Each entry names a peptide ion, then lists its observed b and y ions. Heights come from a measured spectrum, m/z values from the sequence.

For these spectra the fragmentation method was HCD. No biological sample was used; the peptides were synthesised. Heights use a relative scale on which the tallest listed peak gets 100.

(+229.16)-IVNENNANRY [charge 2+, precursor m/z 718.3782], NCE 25
343.2543[100] [b1]
627.8412[62] [b9++]
442.3227[44] [b2]
1093.5021[37] [y9]
685.4082[36] [b4]
751.3482[30] [y6]
994.4337[20] [y8]
556.3656[17] [b3]
799.4511[11] [b5]
984.5312[10] [b7]
913.4941[9] [b6]
338.1823[7] [y2]
1098.5741[7] [b8]
452.2252[6] [y3]
523.2623[5] [y4]
880.3907[5] [y7]
182.0812[4] [y1]

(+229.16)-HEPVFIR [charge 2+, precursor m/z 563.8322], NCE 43
175.1190[100] [y1]
496.2717[71] [b2]
631.3926[62] [y5]
367.2291[52] [b1]
692.3929[25] [b4]
288.2030[15] [y2]
593.3245[14] [b3]
346.7001[12] [b4++]
760.4352[10] [y6]
435.2714[8] [y3]
839.4613[8] [b5]

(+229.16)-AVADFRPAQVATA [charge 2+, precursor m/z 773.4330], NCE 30
586.3398[100] [b4]
960.5261[47] [y9]
301.2073[27] [b1]
728.9091[20] [b12++]
400.2757[17] [b2]
678.3853[17] [b11++]
642.8668[10] [b10++]
191.1026[7] [y2]
593.3325[7] [b9++]
445.2583[6] [b6++]
471.3128[6] [b3]
657.3566[4] [y7]
889.5093[4] [b6]
1146.5902[4] [y11]
1245.6586[4] [y12]
733.4082[3] [b5]
529.3032[2] [b8++]
1075.5531[2] [y10]
262.1397[1] [y3]
813.4577[1] [y8]

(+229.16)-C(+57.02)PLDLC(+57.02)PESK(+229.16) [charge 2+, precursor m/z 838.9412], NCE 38
390.2009[100] [b1]
689.4031[98] [y4]
715.3646[78] [b4]
376.2757[49] [y1]
463.3078[46] [y2]
849.4338[33] [y5]
962.5178[30] [y6]
1287.6816[24] [y9]
988.4794[19] [b6]
828.4487[18] [b5]
1077.5448[10] [y7]
600.3377[9] [b3]
592.3503[6] [y3]
487.2536[5] [b2]
1190.6288[4] [y8]

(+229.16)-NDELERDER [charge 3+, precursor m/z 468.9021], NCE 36
304.1616[100] [y2]
551.2723[65] [b7++]
459.2401[59] [b2]
588.2827[52] [b3]
175.1190[32] [y1]
473.7331[26] [y7++]
409.2118[17] [y6++]
701.3668[12] [b4]
419.1885[11] [y3]
493.7589[10] [b6++]
615.7936[10] [b8++]
288.1484[9] [y4++]
344.2131[8] [b1]
830.4093[6] [b5]
352.6697[3] [y5++]
531.2465[2] [y8++]

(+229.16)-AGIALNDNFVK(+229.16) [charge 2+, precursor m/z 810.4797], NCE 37
376.2757[100] [y1]
542.3500[84] [b4]
471.3128[77] [b3]
358.2288[67] [b2]
736.4555[57] [y4]
884.5039[54] [b7]
475.3441[39] [y2]
301.2073[36] [b1]
655.4340[34] [b5]
998.5468[28] [b8]
965.5254[25] [y6]
1149.6465[22] [y8]
622.4125[21] [y3]
1145.6152[21] [b9]
769.4769[19] [b6]
1078.6094[17] [y7]
851.4824[16] [y5]
1244.6836[13] [b10]
1319.7521[10] [y10]
1262.7306[6] [y9]

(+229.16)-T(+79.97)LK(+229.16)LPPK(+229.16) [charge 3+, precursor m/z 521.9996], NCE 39
570.3813[100] [y3]
376.2757[54] [y1]
473.3285[52] [y2]
577.4073[31] [y6++]
497.8087[29] [b4++]
441.2667[27] [b3++]
285.6943[18] [y3++]
520.8652[17] [y5++]
411.1842[15] [b1]
683.4653[14] [y4]
237.1679[2] [y2++]

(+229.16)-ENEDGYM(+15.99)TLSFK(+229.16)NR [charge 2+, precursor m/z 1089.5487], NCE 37
717.3253[100] [b4]
359.2128[24] [b1]
993.6043[21] [y6]
175.1190[17] [y1]
937.4100[16] [b6]
473.2557[15] [b2]
880.5202[15] [y5]
910.4459[14] [y13++]
1094.6520[14] [y7]
602.2983[13] [b3]
774.3467[10] [b5]
793.4882[9] [y4]
646.4198[6] [y3]
289.1619[5] [y2]
1461.7721[5] [y10]

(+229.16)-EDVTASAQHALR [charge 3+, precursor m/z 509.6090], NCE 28
496.2990[100] [y4]
573.3082[80] [b3]
359.2401[60] [y3]
391.7170[60] [y7++]
624.3576[60] [y5]
674.3558[60] [b4]
745.3929[60] [b5]
782.4268[60] [y7]
175.1190[40] [y1]
248.6532[40] [y4++]
474.2397[40] [b2]
695.3947[40] [y6]
832.4250[40] [b6]
903.4621[40] [b7]
348.2010[20] [y6++]
477.7594[20] [y9++]
584.7935[20] [b9++]
620.3120[20] [b10++]
853.4639[20] [y8]

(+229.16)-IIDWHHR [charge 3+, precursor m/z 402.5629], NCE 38
571.3653[100] [b3]
175.1190[81] [y1]
312.1779[78] [y2]
343.2543[62] [b1]
449.2368[49] [y3]
225.1220[38] [y3++]
456.3383[25] [b2]
432.2172[8] [y6++]
635.3161[8] [y4]
318.1617[7] [y4++]
156.5926[5] [y2++]
750.3430[4] [y5]
757.4446[4] [b4]
375.6751[2] [y5++]
863.4271[2] [y6]
894.5035[1] [b5]